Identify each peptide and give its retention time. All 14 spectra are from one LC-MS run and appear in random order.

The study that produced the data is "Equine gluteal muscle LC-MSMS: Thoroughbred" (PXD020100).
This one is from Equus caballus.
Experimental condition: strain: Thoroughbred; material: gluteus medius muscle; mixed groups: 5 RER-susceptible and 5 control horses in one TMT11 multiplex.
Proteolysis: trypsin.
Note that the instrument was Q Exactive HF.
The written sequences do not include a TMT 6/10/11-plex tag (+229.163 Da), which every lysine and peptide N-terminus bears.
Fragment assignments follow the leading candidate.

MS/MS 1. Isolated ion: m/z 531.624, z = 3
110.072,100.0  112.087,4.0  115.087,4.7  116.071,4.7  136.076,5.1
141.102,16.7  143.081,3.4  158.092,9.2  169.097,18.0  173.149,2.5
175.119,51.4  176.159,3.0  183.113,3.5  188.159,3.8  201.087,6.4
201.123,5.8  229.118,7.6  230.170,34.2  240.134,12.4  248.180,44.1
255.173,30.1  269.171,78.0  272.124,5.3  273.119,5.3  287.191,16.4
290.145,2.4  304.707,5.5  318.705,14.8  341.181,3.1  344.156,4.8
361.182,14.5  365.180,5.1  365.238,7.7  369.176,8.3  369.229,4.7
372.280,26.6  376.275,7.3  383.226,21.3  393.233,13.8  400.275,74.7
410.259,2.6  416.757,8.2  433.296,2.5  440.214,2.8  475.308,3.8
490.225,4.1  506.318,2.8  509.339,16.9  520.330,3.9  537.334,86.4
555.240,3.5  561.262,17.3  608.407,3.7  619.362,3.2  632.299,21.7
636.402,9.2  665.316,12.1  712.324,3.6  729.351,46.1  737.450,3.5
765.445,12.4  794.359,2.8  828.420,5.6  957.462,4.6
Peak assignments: y1 +R 175.12 | y2 +D 290.15 | y3 +A 361.18 | y4 +E 490.23 | y5 +A 561.26 | y6 +A 632.30 | y7 +P 729.35 | y7++ 365.18 | y8 +V 828.42 | y9 +E 957.46 | b1 +G 287.19 | b2 +I 400.28 | b3 +H 537.33 | b3++ 269.17 | b4 +V 636.40 | b4++ 318.71 | b5 +E 765.45 | b5++ 383.23 | y1-NH3 158.09 | y2-NH3 273.12 | y3-NH3 344.16 | y7-NH3 712.32 | a2 372.28 | a3 509.34 | a4 608.41 | a5 737.45 | internal AA-CO 115.09 | internal PA-CO 141.10 | internal AA 143.08 | internal PA 169.10 | internal AE 201.09 | internal VE-CO 201.12 | internal VE 229.12 | internal PAA 240.13 | internal AAE 272.12 | internal PAAE 369.18 | internal PAAEA 440.21 | internal PAAEAD 555.24 | imm H 110.07 | imm R-NH3 112.09 | whole tag 230.17
Shortlist:
#1 GIHVEVPAAEADR (very strong)
tR = 52.9 min

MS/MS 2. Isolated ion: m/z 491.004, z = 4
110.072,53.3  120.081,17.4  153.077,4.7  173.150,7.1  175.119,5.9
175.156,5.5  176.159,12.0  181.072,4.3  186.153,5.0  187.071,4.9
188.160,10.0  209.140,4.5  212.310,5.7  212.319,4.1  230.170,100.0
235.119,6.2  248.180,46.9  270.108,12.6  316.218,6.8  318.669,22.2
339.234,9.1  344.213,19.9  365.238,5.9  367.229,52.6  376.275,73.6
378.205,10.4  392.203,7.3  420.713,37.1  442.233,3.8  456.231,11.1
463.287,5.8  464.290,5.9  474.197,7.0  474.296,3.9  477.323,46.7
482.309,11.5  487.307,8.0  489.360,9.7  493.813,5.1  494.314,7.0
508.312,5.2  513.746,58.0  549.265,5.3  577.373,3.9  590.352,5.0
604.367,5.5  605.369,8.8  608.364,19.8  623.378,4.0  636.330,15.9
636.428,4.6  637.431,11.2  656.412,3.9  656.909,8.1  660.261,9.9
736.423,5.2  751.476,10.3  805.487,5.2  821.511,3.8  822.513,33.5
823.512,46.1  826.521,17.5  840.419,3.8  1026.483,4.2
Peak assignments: y1 +K 376.28 | y2 +T 477.32 | y3 +M 608.36 | y5 +GA 736.42 | b1 +H 367.23 | b4 +PGD 636.33 | b4++ 318.67 | b5++ +F 392.20 | b6 +G 840.42 | b6++ 420.71 | b7++ +A 456.23 | b8 +D 1026.48 | b8++ 513.75 | b9++ +A 549.27 | y3-H2O 590.35 | a1 339.23 | internal AD 187.07 | internal PGD 270.11 | internal PGDFG 474.20 | imm H 110.07 | imm F 120.08 | whole tag 230.17
Shortlist:
#1 HPGDFGADAQGAMTK (very strong)
tR = 54.5 min

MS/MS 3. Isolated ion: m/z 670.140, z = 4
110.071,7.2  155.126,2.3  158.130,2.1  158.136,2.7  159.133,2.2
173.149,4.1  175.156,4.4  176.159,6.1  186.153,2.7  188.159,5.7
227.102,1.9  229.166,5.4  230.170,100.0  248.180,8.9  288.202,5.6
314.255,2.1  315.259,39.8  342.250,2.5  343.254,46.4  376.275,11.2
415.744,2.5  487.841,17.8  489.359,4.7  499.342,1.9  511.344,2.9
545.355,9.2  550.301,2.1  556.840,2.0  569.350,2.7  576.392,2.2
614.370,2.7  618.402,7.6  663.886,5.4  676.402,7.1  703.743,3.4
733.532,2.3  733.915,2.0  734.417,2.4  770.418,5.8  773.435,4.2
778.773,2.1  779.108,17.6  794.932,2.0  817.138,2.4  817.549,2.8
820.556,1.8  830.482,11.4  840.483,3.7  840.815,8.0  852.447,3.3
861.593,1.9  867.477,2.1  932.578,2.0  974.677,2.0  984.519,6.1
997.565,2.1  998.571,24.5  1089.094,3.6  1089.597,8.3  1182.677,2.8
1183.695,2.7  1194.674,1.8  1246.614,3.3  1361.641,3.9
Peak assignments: y1 +K 376.28 | y2 +K 733.53 | y3 +Q 861.59 | y4 +I 974.68 | y4++ 487.84 | y5++ +D 545.36 | y7++ +FD 676.40 | y8++ +D 733.92 | y12+++ 703.74 | y14+++ +PE 779.11 | b1 +I 343.25 | b3 +PE 569.35 | b6++ +GEK 556.84 | b8++ +VD 663.89 | b10++ +FD 794.93 | b11++ +D 852.45 | a1 315.26 | internal PEGEK 770.42 | whole tag 230.17 | y8++ iso1 734.42
Shortlist:
#1 IPEGEKVDFDDIQKK (very strong)
Probably co-isolated: LPAPDEKI, charge 2, m/z 670.91; its peaks: y2 489.36 | b3 511.34 | y3 618.40 | y5 830.48 | y7 998.57
tR = 71.7 min

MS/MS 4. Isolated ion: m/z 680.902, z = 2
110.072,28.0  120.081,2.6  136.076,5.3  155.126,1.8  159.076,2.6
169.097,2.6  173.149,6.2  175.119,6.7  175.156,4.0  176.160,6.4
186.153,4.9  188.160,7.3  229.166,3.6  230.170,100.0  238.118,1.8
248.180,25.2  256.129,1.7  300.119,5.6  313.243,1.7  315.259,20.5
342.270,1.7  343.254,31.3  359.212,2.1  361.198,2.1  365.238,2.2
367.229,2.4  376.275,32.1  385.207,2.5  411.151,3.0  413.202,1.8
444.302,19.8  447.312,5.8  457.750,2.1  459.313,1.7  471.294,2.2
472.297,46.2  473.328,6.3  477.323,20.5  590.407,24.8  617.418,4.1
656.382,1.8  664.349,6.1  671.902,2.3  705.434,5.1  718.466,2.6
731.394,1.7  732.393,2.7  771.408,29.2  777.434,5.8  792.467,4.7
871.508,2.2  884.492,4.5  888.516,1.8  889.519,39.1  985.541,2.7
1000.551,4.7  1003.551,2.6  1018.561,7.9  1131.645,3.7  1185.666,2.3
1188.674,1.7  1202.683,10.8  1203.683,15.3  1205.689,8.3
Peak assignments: y1 +K 376.28 | y2 +T 477.32 | y3 +I 590.41 | y4 +D 705.43 | y5 +S 792.47 | y6 +P 889.52 | y7 +E 1018.56 | b1 +L 343.25 | b2 +E 472.30 | b4 +PS 656.38 | b5 +D 771.41 | b6 +I 884.49 | b7 +T 985.54 | y2-H2O 459.31 | y6-H2O 871.51 | y7-H2O 1000.55 | a1 315.26 | a2 444.30 | precursor-H2O++ 671.90 | internal PSD 300.12 | internal PSDI 413.20 | whole tag 230.17
Shortlist:
#1 LEPSDITK (very strong)
tR = 65.2 min

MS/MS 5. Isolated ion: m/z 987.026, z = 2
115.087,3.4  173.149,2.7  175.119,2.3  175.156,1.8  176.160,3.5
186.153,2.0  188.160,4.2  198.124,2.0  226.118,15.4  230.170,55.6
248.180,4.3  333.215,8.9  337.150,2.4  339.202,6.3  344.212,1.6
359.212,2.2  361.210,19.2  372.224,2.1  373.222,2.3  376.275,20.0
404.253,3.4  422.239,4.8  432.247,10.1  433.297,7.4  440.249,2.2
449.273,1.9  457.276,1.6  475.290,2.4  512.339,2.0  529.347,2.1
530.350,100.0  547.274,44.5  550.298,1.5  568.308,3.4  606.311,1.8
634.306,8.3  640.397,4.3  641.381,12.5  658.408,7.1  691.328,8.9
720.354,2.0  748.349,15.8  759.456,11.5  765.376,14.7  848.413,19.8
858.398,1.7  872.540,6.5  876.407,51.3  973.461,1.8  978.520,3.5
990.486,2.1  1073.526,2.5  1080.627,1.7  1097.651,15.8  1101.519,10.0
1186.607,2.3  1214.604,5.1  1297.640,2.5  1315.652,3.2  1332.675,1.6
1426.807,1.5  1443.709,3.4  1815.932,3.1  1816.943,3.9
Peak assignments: y1 +K 376.28 | y2 +G 433.30 | y3 +P 530.35 | y4 +Q 658.41 | y5 +T 759.46 | y6 +L 872.54 | y8 +PQ 1097.65 | b1 +M 361.21 | b2 +A 432.25 | b3 +D 547.27 | b4 +S 634.31 | b5 +G 691.33 | b6 +G 748.35 | b7 +Q 876.41 | b8 +P 973.46 | b9 +Q 1101.52 | b10 +L 1214.60 | b11 +T 1315.65 | b12 +Q 1443.71 | y3-H2O 512.34 | y4-H2O 640.40 | y4-NH3 641.38 | y8-NH3 1080.63 | b7-H2O 858.40 | b11-H2O 1297.64 | a1 333.22 | a2 404.25 | a4 606.31 | a6 720.35 | a7 848.41 | a9 1073.53 | a10 1186.61 | precursor-NH3++ 978.52 | internal QP-CO 198.12 | internal QP 226.12 | internal PQL 339.20 | internal PQLT 440.25 | internal PQLTQ 568.31 | whole tag 230.17
Shortlist:
#1 MADSGGQPQLTQPGK (very strong)
tR = 58.8 min

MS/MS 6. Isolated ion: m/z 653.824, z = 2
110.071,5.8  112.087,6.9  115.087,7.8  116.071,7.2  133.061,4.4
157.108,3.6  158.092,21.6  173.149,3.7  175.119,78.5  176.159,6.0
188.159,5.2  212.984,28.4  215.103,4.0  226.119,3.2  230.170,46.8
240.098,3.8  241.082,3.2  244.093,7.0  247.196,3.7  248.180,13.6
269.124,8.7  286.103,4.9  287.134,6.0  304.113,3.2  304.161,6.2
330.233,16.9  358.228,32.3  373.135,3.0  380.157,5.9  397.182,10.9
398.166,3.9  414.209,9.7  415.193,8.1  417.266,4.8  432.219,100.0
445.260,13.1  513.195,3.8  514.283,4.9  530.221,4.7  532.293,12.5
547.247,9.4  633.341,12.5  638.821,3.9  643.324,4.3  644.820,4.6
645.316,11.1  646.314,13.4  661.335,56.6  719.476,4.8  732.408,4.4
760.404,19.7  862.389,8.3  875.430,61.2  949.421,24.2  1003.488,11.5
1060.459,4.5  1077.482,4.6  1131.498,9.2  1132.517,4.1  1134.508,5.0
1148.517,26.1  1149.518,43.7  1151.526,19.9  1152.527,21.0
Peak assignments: y1 +R 175.12 | y2 +E 304.16 | y3 +Q 432.22 | y4 +D 547.25 | y5 +V 646.31 | y7 +SE 862.39 | y8 +S 949.42 | b1 +Q 358.23 | b2 +S 445.26 | b3 +S 532.29 | b4 +E 661.34 | b5 +V 760.40 | b6 +D 875.43 | b7 +Q 1003.49 | y1-H2O 157.11 | y1-NH3 158.09 | y2-NH3 287.13 | y3-H2O 414.21 | y3-NH3 415.19 | y4-NH3 530.22 | b3-H2O 514.28 | b4-H2O 643.32 | a1 330.23 | a2 417.27 | a4 633.34 | a5 732.41 | precursor-H2O++ 644.82 | precursor-NH3++ 645.32 | internal VD 215.10 | internal DQ 244.09 | internal SSE-H2O 286.10 | internal SSE 304.11 | internal DQE 373.14 | imm R-NH3 112.09 | whole tag 230.17
Shortlist:
#1 QSSEVDQER (very strong)
tR = 22.5 min

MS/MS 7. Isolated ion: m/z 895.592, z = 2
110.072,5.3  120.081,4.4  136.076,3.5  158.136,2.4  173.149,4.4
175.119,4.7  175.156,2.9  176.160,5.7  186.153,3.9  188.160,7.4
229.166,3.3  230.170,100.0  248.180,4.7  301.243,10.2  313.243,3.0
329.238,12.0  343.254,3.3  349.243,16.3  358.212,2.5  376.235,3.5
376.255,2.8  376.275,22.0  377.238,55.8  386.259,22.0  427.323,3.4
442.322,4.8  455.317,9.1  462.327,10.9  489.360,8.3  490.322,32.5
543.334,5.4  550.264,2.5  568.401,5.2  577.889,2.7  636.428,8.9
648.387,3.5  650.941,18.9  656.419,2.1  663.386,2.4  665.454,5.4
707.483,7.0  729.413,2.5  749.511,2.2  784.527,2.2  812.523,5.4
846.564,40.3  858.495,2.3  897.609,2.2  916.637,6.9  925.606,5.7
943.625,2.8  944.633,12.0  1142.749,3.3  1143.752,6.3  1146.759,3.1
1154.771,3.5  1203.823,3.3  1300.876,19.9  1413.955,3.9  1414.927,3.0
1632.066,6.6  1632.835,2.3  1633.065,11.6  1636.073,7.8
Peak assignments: y1 +K 376.28 | y2 +L 489.36 | y3 +F 636.43 | y4 +L 749.51 | y5 +P 846.56 | y6 +K 1203.82 | y7 +P 1300.88 | y7++ 650.94 | y8 +L 1413.96 | y8++ 707.48 | b1 +F 377.24 | b2 +L 490.32 | b4 +PK 944.63 | b6 +PL 1154.77 | b6++ 577.89 | b8 +FL 1414.93 | a1 349.24 | a2 462.33 | a4 916.64 | internal PLF 358.21 | internal PK-CO 427.32 | internal PK 455.32 | internal LPK 568.40 | internal LPKP 665.45 | internal PKPLF 812.52 | internal PKPLFL 925.61 | imm F 120.08 | whole tag 230.17
Shortlist:
#1 FLPKPLFLK (very strong)
tR = 93.2 min

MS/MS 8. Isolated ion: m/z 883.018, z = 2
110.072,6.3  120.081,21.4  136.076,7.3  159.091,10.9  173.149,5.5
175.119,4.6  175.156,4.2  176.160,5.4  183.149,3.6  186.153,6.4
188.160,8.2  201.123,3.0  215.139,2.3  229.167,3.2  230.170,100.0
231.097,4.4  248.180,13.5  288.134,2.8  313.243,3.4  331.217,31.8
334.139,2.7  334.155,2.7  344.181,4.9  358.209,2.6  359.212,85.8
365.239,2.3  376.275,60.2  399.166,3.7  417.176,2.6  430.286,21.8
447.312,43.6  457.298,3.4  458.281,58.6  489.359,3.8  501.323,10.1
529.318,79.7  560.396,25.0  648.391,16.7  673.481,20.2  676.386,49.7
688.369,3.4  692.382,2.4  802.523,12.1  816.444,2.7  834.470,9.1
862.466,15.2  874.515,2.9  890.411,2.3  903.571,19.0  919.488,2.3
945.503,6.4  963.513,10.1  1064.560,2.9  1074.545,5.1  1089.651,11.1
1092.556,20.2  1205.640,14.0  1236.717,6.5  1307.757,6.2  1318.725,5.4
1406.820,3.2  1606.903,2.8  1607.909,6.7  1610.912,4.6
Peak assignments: y1 +K 376.28 | y2 +A 447.31 | y3 +L 560.40 | y4 +L 673.48 | y5 +E 802.52 | y6 +T 903.57 | y7 +W 1089.65 | y8 +F 1236.72 | y9 +A 1307.76 | y10 +V 1406.82 | b1 +E 359.21 | b2 +V 458.28 | b3 +A 529.32 | b4 +F 676.39 | b5 +W 862.47 | b6 +T 963.51 | b7 +E 1092.56 | b8 +L 1205.64 | b9 +L 1318.73 | b6-H2O 945.50 | b7-H2O 1074.55 | a1 331.22 | a2 430.29 | a3 501.32 | a4 648.39 | a5 834.47 | a7 1064.56 | internal TE 231.10 | internal WT 288.13 | internal FW 334.16 | internal TEL 344.18 | internal WTE-H2O 399.17 | internal WTE 417.18 | imm F 120.08 | imm W 159.09 | whole tag 230.17
Shortlist:
#1 EVAFWTELLAK (very strong)
tR = 118.3 min

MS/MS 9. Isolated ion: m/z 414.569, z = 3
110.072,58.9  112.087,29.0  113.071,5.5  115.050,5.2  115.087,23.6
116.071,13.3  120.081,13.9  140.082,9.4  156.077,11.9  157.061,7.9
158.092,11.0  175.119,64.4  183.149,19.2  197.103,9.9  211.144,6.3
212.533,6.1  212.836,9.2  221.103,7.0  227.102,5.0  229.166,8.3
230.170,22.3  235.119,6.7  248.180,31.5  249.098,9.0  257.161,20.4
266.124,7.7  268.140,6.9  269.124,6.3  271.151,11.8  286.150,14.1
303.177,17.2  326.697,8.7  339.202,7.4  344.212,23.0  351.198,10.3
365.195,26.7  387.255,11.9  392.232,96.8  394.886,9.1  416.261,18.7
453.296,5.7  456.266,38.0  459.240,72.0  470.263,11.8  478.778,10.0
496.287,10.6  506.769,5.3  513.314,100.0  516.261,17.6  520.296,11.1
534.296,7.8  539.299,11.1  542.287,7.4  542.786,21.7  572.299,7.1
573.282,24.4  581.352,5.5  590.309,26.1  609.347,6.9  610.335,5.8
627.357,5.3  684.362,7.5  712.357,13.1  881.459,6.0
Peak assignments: y1 +R 175.12 | y2 +Q 303.18 | y3 +I 416.26 | y4 +P 513.31 | y4++ 257.16 | y7++ +GGR 392.23 | b1 +N 344.21 | b2 +D 459.24 | b3 +G 516.26 | b4 +G 573.28 | b5++ +R 365.20 | b7++ +PI 470.26 | b8++ +Q 534.30 | y1-NH3 158.09 | y2-NH3 286.15 | y4-NH3 496.29 | y5-NH3++ 326.70 | y8-NH3 881.46 | b5-NH3 712.36 | internal GG 115.05 | internal PI-CO 183.15 | internal PI 211.14 | internal GGR 271.15 | internal PIQ 339.20 | imm R-NH3 112.09 | whole tag 230.17
Shortlist:
#1 NDGGRPIQR (very strong)
tR = 17.6 min

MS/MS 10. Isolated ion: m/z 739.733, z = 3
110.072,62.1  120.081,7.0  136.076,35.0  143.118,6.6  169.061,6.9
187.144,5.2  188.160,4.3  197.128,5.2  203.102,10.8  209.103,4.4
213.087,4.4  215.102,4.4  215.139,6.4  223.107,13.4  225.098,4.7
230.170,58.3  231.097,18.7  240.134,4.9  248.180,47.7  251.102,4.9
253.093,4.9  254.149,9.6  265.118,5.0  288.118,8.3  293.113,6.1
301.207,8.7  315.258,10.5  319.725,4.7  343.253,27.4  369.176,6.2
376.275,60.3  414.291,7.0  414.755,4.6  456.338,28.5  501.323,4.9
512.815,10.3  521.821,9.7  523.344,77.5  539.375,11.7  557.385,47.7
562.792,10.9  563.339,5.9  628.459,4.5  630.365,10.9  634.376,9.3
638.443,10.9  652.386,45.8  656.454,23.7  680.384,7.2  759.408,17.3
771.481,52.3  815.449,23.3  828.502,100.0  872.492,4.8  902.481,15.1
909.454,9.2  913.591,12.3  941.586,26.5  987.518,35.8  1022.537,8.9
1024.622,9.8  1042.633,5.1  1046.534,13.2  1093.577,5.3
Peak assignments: y1 +K 376.28 | y2 +F 523.34 | y3 +E 652.39 | y4 +Y 815.45 | y5 +S 902.48 | y7 +GS 1046.53 | b1 +I 343.25 | b2 +L 456.34 | b3 +T 557.39 | b4 +V 656.45 | b5 +D 771.48 | b6 +G 828.50 | b7 +L 941.59 | b8 +T 1042.63 | y3-H2O 634.38 | b3-H2O 539.38 | b4-H2O 638.44 | b8-H2O 1024.62 | a1 315.26 | a4 628.46 | a7 913.59 | internal LT-CO 187.14 | internal LT-H2O 197.13 | internal TE-CO 203.10 | internal TE-H2O 213.09 | internal VD 215.10 | internal LT 215.14 | internal SY-CO 223.11 | internal TE 231.10 | internal SY 251.10 | internal YE-CO 265.12 | internal TEG 288.12 | internal YE 293.11 | imm F 120.08 | imm Y 136.08 | whole tag 230.17
Shortlist:
#1 ILTVDGLTEGSSYEFK (very strong)
tR = 101.4 min

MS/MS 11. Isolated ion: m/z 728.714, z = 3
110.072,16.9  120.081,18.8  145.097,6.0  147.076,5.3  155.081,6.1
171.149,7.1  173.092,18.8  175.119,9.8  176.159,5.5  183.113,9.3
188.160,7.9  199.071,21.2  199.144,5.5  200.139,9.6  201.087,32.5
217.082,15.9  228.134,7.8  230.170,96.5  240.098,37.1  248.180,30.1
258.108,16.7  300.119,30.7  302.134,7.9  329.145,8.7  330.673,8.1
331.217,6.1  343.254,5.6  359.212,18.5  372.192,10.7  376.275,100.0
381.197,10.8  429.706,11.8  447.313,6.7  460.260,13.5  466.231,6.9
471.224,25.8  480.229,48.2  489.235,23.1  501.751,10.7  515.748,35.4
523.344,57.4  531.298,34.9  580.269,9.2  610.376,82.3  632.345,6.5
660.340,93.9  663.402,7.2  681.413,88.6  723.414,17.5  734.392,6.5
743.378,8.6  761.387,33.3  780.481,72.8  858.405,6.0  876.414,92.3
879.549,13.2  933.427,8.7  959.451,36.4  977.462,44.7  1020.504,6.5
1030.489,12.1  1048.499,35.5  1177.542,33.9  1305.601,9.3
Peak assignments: y1 +K 376.28 | y2 +F 523.34 | y3 +S 610.38 | y4 +A 681.41 | y5 +V 780.48 | y6 +V 879.55 | b1 +E 359.21 | b2 +T 460.26 | b3 +A 531.30 | b4 +E 660.34 | b5 +T 761.39 | b6 +D 876.41 | b7 +T 977.46 | b8 +A 1048.50 | b9 +E 1177.54 | b10 +Q 1305.60 | y4-H2O 663.40 | b5-H2O 743.38 | b6-H2O 858.41 | b7-H2O 959.45 | b8-H2O 1030.49 | a1 331.22 | a4 632.35 | a8 1020.50 | internal TA-CO 145.10 | internal TA-H2O 155.08 | internal VV-CO 171.15 | internal TA 173.09 | internal TD-H2O 199.07 | internal VV 199.14 | internal QV-CO 200.14 | internal AE 201.09 | internal TD 217.08 | internal QV 228.13 | internal EQ-H2O 240.10 | internal EQ 258.11 | internal TAE 302.13 | internal AEQ 329.15 | imm F 120.08 | whole tag 230.17
Shortlist:
#1 ETAETDTAEQVVASFK (very strong)
tR = 91.0 min

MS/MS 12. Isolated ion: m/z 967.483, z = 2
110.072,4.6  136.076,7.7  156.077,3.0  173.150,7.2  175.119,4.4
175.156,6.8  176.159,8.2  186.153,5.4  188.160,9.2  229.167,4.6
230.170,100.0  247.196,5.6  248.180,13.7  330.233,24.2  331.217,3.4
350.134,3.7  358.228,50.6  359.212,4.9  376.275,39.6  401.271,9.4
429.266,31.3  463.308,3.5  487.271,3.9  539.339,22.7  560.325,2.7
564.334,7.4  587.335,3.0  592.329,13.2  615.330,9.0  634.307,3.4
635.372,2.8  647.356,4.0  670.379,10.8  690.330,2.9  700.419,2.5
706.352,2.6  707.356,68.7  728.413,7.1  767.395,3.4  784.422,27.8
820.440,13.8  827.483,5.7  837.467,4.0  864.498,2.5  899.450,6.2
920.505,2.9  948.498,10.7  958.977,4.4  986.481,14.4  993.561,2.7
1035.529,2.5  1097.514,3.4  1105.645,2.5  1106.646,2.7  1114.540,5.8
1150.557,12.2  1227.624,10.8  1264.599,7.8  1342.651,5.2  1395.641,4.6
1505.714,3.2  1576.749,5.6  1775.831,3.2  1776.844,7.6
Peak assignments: y1 +K 376.28 | y2 +Y 539.34 | y3 +M 670.38 | y4 +N 784.42 | y5 +D 899.45 | y6 +S 986.48 | y7 +Q 1114.54 | y8 +L 1227.62 | y9 +D 1342.65 | y10 +Y 1505.71 | y11 +A 1576.75 | b1 +Q 358.23 | b2 +A 429.27 | b3 +Y 592.33 | b4 +D 707.36 | b5 +L 820.44 | b6 +Q 948.50 | b7 +S 1035.53 | b8 +D 1150.56 | b9 +N 1264.60 | b10 +M 1395.64 | y4-NH3 767.40 | y7-NH3 1097.51 | b4-NH3 690.33 | a1 330.23 | a2 401.27 | a3 564.33 | a6 920.51 | precursor-NH3++ 958.98 | internal AYD 350.13 | imm Y 136.08 | whole tag 230.17
Shortlist:
#1 QAYDLQSDNMYK (very strong)
tR = 68.1 min

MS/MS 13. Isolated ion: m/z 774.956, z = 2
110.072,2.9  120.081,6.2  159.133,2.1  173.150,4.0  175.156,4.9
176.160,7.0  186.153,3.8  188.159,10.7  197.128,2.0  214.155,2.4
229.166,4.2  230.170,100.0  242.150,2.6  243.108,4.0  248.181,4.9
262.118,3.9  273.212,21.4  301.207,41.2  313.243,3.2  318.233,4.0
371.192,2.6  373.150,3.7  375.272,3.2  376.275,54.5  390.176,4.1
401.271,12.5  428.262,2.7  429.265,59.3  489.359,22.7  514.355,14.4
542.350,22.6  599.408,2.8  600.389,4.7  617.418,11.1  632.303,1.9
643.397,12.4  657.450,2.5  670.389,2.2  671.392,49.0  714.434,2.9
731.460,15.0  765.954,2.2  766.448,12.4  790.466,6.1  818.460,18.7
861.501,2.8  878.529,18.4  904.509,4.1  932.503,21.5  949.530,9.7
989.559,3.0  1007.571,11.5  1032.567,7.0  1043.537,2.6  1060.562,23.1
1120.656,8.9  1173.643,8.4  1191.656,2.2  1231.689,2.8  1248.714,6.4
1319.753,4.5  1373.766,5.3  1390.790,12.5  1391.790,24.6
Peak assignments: y1 +K 376.28 | y2 +I 489.36 | y3 +Q 617.42 | y4 +N 731.46 | y5 +F 878.53 | y6 +E 1007.57 | y7 +L 1120.66 | y8 +Q 1248.71 | b1 +A 301.21 | b2 +Q 429.27 | b3 +L 542.35 | b4 +E 671.39 | b5 +F 818.46 | b6 +N 932.50 | b7 +Q 1060.56 | b8 +I 1173.64 | y3-H2O 599.41 | y3-NH3 600.39 | y4-NH3 714.43 | y5-NH3 861.50 | y6-H2O 989.56 | y8-NH3 1231.69 | b7-NH3 1043.54 | a1 273.21 | a2 401.27 | a3 514.36 | a4 643.40 | a5 790.47 | a6 904.51 | a7 1032.57 | precursor-H2O++ 765.95 | precursor-NH3++ 766.45 | internal QL-CO 214.16 | internal QL 242.15 | internal NQ 243.11 | internal FN 262.12 | internal QLE 371.19 | internal FNQ 390.18 | imm F 120.08 | whole tag 230.17
Shortlist:
#1 AQLEFNQIK (very strong)
tR = 72.8 min

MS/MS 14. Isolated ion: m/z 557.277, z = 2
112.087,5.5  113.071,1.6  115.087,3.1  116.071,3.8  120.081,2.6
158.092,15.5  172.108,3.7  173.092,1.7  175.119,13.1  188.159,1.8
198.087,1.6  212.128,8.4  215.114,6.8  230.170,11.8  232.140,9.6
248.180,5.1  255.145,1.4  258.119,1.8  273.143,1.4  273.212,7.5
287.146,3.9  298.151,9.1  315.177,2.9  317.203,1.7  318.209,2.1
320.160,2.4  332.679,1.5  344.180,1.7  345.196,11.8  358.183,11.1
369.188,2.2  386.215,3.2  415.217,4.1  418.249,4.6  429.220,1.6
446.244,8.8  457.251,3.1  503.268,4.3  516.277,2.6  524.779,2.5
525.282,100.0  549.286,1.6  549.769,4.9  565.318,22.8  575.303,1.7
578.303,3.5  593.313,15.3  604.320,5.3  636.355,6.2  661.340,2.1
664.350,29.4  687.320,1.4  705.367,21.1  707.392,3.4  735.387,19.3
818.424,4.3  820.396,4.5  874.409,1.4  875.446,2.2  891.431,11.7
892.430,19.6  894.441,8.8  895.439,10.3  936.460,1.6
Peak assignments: y1 +R 175.12 | y2 +G 232.14 | b1 +D 345.20 | b2 +T 446.24 | b3 +F 593.31 | b4 +A 664.35 | b5 +A 735.39 | y1-NH3 158.09 | y2-NH3 215.11 | y3-CH4SO 315.18 | y4-CH4SO 386.22 | y5-CH4SO 457.25 | y6-CH4SO 604.32 | y7-CH4SO 705.37 | b3-H2O 575.30 | b6-CH4SO 818.42 | b7-CH4SO 875.45 | a1 317.20 | a2 418.25 | a3 565.32 | a4 636.36 | a5 707.39 | precursor-CH4SO++ 525.28 | internal TFA 320.16 | imm R-NH3 112.09 | imm F 120.08 | whole tag 230.17
Shortlist:
#1 DTFAAM[Oxidation]GR (very strong)
tR = 38.5 min